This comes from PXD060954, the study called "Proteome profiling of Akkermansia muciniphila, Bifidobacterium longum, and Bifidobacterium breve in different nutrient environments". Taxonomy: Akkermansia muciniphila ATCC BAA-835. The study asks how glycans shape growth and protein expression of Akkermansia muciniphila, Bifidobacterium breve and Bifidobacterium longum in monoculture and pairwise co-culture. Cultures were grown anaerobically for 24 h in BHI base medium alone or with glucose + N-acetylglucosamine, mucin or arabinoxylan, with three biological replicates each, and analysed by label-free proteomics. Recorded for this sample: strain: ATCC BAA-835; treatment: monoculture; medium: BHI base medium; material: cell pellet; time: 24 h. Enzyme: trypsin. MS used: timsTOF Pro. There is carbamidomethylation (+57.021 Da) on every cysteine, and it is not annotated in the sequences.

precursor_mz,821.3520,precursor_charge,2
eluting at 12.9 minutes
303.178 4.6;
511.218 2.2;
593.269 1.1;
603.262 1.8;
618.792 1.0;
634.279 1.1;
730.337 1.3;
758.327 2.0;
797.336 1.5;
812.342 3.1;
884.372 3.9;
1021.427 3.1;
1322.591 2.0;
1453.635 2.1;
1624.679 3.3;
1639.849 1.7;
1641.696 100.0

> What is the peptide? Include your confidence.
GMMSTIHSYTN[Deamidated]DQR, probability 0.95

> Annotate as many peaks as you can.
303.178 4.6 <y2>;
511.218 2.2 <y8^2>;
593.269 1.1 <?>;
603.262 1.8 <b6-H2O>;
618.792 1.0 <?>;
634.279 1.1 <y5>;
730.337 1.3 <a7>;
758.327 2.0 <b7>;
797.336 1.5 <y6>;
812.342 3.1 <precursor-H2O^2>;
884.372 3.9 <y7>;
1021.427 3.1 <y8>;
1322.591 2.0 <y11>;
1453.635 2.1 <y12>;
1624.679 3.3 <?>;
1639.849 1.7 <?>;
1641.696 100.0 <precursor>